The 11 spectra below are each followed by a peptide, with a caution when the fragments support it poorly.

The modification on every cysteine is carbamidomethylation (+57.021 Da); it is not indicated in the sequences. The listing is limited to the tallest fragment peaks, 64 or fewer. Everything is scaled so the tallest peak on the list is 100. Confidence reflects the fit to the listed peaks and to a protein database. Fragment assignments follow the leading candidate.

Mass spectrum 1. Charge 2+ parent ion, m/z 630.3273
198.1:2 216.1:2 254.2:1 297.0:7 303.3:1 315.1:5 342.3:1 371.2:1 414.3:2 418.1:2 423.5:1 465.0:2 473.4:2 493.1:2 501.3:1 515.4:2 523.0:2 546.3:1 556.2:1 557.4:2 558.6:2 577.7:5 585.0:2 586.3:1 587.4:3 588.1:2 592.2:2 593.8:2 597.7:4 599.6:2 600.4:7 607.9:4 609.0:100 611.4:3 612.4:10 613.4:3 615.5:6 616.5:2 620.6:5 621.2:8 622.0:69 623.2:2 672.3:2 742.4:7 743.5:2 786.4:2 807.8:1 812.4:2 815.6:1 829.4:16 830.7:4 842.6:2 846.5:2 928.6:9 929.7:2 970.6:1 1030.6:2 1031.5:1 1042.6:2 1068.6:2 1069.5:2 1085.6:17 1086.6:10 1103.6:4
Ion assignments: none
Peptide call: no peptide assigned

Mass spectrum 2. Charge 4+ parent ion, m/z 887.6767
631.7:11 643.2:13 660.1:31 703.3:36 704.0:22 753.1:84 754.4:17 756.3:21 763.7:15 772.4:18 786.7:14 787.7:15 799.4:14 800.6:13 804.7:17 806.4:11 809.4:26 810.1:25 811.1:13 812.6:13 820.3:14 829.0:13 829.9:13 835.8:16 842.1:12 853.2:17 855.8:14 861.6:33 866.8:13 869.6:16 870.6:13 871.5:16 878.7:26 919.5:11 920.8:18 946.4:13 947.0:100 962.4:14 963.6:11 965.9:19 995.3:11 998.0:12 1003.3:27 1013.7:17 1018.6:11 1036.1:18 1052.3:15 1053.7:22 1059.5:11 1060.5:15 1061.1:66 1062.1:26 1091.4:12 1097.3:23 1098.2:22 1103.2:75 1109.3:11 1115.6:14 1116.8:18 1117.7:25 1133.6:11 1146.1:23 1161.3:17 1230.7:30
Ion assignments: none
Peptide call: none found

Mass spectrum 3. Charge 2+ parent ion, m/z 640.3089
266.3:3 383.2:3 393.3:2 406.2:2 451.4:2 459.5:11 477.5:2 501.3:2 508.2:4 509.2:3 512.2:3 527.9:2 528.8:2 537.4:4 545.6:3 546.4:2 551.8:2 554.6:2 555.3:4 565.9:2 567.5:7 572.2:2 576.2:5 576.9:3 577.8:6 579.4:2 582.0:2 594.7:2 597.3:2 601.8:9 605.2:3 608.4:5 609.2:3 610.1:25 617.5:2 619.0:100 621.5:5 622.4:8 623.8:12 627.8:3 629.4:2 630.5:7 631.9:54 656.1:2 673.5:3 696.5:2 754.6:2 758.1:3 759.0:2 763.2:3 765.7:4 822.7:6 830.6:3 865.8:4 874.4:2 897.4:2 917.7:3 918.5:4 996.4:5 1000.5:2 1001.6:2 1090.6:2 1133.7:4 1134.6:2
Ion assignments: 897.4 [b8], 996.4 [b9 +V], 1133.7 [b10 +H], 266.3 [y2-H2O], 1090.6 [y10-H2O], 1134.6 [b10 isotope]
Peptide call: [Acetyl]-EAEHGFSPVHK, 95%
Mods: acetylation on the N-terminus | Precursor error: +3.1 ppm | Bond coverage: 3 of 10

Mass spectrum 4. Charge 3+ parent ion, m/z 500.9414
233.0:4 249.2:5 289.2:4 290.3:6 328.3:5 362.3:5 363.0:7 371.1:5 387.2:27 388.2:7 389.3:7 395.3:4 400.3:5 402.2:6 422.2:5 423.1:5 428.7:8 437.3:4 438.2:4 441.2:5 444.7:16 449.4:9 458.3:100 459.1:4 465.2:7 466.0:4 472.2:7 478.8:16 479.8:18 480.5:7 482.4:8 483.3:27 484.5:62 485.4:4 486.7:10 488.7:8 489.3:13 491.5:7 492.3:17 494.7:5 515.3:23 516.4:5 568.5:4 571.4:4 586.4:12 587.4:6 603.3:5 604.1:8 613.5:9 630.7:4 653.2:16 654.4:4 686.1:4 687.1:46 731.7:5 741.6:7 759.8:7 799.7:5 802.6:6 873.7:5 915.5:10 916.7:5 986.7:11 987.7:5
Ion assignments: 289.2 [y2 +NR], 613.5 [y5-NH3], 515.3 [y4 or b4], 986.7 [y9 or b9]
Peptide call: [Acetyl]-MVLESVVADLLNR, 55%; or none of these, 45%

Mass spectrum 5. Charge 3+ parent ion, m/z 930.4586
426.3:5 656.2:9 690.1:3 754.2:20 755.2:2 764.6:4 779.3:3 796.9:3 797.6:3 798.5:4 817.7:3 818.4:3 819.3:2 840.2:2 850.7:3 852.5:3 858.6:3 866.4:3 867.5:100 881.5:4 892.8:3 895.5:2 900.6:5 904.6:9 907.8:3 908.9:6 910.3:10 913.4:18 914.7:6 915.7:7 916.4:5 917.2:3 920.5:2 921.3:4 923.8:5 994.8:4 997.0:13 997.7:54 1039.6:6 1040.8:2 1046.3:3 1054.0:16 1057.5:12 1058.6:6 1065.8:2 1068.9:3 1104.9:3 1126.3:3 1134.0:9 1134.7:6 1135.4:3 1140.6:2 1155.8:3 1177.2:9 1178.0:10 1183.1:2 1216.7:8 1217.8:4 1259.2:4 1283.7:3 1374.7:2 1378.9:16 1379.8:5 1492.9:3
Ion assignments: 426.3 [y4], 754.2 [y14++], 818.4 [y15++ +E], 997.0 [y18++ +FLP], 1054.0 [y19++ +I], 1134.0 [y20++ +C], 1177.2 [y21++ +S], 1057.5 [b9], 1283.7 [b11 +PE], 656.2 [y12++ or a6], 1058.6 [b9 isotope]
Peptide call: SGEYSCIFLPEPVGRSEINVEGPPR, 99%
Mods: only the fixed ones | Precursor error: +1.8 ppm | Bond coverage: 8 of 24 | Taxon: Mus musculus

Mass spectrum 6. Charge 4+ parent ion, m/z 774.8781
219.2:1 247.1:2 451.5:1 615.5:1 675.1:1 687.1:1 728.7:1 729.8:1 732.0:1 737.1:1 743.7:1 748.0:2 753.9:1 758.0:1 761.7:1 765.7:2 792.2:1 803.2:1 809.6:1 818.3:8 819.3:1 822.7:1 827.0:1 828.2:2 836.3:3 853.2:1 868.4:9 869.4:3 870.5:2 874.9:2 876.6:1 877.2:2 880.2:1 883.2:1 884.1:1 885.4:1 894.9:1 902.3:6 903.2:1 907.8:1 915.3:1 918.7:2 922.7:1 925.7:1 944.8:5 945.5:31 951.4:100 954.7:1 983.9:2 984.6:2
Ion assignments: none
Peptide call: no peptide assigned

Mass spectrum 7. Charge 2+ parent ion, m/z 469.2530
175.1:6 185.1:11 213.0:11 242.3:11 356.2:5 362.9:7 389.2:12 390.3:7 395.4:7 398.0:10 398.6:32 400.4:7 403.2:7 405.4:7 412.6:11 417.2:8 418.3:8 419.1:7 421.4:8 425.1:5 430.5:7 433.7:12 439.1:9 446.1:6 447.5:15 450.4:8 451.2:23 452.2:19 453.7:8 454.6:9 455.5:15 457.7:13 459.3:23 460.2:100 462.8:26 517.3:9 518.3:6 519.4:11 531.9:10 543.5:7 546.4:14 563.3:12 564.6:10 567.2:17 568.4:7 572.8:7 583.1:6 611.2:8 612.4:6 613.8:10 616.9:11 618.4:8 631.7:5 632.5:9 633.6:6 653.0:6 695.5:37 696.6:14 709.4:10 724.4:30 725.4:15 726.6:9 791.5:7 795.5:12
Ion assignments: 567.2 [y5], 695.5 [y7 +AG], 398.6 [y8++ +T], 791.5 [b8], 460.2 [prec-H2O++], 568.4 [y5 isotope], 696.6 [y7 isotope]
Peptide call: [Acetyl]-VTAGYTGVK, 95%
Mods: acetylation on the N-terminus | Precursor error: -0.2 ppm | Bond coverage: 4 of 8 | Taxon: Mus musculus

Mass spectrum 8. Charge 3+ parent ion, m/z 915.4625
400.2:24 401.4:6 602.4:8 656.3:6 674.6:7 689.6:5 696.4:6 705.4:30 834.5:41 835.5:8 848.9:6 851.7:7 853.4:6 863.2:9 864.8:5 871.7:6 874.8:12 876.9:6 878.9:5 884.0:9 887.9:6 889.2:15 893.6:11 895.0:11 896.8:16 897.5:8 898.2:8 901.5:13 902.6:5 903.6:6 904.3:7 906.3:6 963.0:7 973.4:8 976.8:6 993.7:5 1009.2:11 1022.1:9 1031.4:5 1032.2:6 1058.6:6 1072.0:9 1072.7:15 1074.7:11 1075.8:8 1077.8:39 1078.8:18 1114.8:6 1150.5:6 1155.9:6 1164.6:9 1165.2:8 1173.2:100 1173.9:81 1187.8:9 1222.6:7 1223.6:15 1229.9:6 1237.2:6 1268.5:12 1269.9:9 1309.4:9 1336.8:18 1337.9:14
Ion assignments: none
Peptide call: no peptide assigned

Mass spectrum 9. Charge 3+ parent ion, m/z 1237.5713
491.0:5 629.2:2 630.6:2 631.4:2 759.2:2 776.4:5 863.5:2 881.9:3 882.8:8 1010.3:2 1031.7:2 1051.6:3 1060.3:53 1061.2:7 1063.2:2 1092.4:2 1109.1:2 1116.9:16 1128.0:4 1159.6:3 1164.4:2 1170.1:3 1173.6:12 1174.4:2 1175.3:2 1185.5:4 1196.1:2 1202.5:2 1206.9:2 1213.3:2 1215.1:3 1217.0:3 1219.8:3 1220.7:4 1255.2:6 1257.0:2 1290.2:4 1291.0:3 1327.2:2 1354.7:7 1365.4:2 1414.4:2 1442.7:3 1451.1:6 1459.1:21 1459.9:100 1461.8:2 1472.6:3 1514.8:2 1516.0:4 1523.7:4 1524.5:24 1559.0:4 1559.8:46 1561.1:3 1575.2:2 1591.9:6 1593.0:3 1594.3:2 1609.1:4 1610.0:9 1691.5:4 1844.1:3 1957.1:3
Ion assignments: none
Peptide call: no confident match

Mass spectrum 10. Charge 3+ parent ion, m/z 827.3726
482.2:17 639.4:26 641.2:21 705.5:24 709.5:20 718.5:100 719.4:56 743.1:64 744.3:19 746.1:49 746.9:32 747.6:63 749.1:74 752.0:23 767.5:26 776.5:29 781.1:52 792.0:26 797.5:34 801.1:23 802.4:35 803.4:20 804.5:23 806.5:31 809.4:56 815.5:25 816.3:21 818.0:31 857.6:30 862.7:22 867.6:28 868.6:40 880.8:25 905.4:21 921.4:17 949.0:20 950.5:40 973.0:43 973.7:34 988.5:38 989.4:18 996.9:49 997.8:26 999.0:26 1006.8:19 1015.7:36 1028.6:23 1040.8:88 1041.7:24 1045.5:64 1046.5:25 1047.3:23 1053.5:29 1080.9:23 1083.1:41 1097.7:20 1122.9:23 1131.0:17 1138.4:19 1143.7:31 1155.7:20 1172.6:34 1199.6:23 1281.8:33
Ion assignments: 639.4 [y5], 767.5 [y6 +Q], 880.8 [y7 +L], 1040.8 [y8 +C], 1097.7 [y9 +G], 1281.8 [y11 +PS], 718.5 [y13++ +PG], 746.9 [y14++ +G], 1143.7 [y20++], 802.4 [b7], 988.5 [b8 +W], 1045.5 [b9 +G], 1199.6 [b11 +PG], 801.1 [b15++], 857.6 [b16++ +L], 921.4 [b17++ +Q], 1028.6 [b19++ +TL], 792.0 [b15-H2O++], 709.5 [y13-H2O++ or y19+++], 803.4 [b7 isotope], 989.4 [b8 isotope], 1041.7 [y8 isotope], 1046.5 [b9 isotope]
Peptide call: HGCDATCWGPGPSGCLQTLLHR, 99%
Mods: only the fixed ones | Precursor error: +0.7 ppm | Bond coverage: 11 of 21 | Taxon: Mus musculus

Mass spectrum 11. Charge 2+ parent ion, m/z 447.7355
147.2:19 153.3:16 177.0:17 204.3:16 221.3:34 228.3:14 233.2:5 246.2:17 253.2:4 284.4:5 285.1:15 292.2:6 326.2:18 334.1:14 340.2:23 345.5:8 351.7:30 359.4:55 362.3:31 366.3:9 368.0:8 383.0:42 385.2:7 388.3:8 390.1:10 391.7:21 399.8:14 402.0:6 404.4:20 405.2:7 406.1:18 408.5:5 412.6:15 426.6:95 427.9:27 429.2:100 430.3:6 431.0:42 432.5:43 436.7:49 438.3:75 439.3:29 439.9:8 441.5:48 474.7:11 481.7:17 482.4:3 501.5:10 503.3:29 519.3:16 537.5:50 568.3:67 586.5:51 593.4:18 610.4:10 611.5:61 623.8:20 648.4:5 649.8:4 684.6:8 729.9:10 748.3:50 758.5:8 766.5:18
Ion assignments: none
Peptide call: unknown

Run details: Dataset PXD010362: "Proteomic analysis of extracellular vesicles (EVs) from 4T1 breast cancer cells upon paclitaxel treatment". The sample was sourced from Mus musculus. Instrument | LTQ Orbitrap Elite. MS2 resolution: low (0.5 m/z tolerance).